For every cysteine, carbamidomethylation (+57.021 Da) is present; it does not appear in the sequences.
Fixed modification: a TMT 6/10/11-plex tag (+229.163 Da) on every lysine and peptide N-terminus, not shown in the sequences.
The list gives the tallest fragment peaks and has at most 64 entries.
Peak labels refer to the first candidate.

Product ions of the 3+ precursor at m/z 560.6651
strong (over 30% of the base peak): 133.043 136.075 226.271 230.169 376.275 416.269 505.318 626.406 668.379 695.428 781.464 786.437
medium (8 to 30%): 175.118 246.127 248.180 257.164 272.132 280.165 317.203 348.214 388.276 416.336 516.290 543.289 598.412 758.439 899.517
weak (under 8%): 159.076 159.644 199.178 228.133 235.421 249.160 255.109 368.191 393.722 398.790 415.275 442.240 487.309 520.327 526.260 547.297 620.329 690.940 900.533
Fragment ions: 376.275 (y1), 505.318 (y2), 668.379 (y3), 781.464 (y4), 317.203 (b1), 416.269 (b2), 626.406 (b4), 786.437 (b5), 899.517 (b6), 487.309 (y2-H2O), 388.276 (a2), 598.412 (a4), 758.439 (a5), 133.043 (immonium C(cam)), 136.075 (immonium Y), 230.169 (whole tag)
Proposed sequence: SVPLCILYEK - very strong, 99%
Modified residues: only the fixed ones
Chemical formula: C72[13C]8H132N14[15N]2O20S
Calculated monoisotopic mass: 1678.9734 Da
Explained intensity: 69%
Backbone bonds with an ion: 8 of 9
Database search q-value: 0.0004
Source protein: Protein-glutamine gamma-glutamyltransferase 2 (TGM2, P21980)
Organism: Homo sapiens
Neutral mass: 1678.973 Da

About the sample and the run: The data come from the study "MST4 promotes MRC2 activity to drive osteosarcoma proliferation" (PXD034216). The sample was prepared from Homo sapiens. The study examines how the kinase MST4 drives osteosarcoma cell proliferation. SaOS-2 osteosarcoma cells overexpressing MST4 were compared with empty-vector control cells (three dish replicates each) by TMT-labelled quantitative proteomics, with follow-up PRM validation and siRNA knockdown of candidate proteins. Recorded for this sample: strain: SaOS-2; material: osteosarcoma cells; tmt mix: MST4 overexpression and empty vector control, three replicates each. For digestion, trypsin was used. MS/MS on Orbitrap Fusion, fragmentation by HCD.